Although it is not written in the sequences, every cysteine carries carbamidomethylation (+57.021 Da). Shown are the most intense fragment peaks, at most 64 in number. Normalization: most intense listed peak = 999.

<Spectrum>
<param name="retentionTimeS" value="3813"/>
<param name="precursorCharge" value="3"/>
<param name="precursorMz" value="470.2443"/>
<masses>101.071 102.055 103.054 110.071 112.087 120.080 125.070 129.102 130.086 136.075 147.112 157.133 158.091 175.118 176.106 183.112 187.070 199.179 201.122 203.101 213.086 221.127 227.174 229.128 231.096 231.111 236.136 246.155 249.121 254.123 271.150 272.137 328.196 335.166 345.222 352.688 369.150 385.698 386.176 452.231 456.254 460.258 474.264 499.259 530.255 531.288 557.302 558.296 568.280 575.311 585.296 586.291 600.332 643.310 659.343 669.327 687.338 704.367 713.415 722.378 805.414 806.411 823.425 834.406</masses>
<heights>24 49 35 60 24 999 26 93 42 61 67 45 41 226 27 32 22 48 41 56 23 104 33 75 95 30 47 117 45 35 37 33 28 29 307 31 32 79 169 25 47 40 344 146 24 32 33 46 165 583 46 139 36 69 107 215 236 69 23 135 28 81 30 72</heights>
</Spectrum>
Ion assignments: 175.12 (y1 +R); 246.16 (y2 +A); 345.22 (y3 +V); 474.26 (y4 +E); 575.31 (y5 +T); 722.38 (y6 +F); 823.43 (y7 +T); 271.15 (b2 +NR); 386.18 (b3 +D); 499.26 (b4 +L); 586.29 (b5 +S); 687.34 (b6 +T); 834.41 (b7 +F); 158.09 (y1-NH3); 229.13 (y2-NH3); 328.20 (y3-NH3); 456.25 (y4-H2O); 557.30 (y5-H2O); 704.37 (y6-H2O); 352.69 (y6-H2O²⁺); 805.41 (y7-H2O); 254.12 (b2-NH3); 369.15 (b3-NH3); 568.28 (b5-H2O); 669.33 (b6-H2O); 335.17 (b6-H2O²⁺); 558.30 (a5); 659.34 (a6); 806.41 (a7); 183.11 (internal LS-H2O); 201.12 (internal LS); 203.10 (internal TE-CO); 213.09 (internal TE-H2O); 221.13 (internal TF-CO); 231.10 (internal TE); 231.11 (internal TF-H2O); 249.12 (internal TF); 102.06 (imm E); 112.09 (imm R-NH3); 120.08 (imm F)
Top hit: NRDLSTFTEVAR
Confidence: 99%
Mods: none
Chemical formula: C59H97N19O21
Error: +0.3 ppm
Backbone bonds with an ion: 10 of 11
Order not fixed by the main ion series: N1-R2

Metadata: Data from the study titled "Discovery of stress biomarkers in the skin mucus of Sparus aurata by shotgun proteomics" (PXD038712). Source species: Sparus aurata. Conditions of this sample: material: skin mucus; treatment: hypoxia. Proteins were proteolysed with trypsin. Recorded on Q Exactive.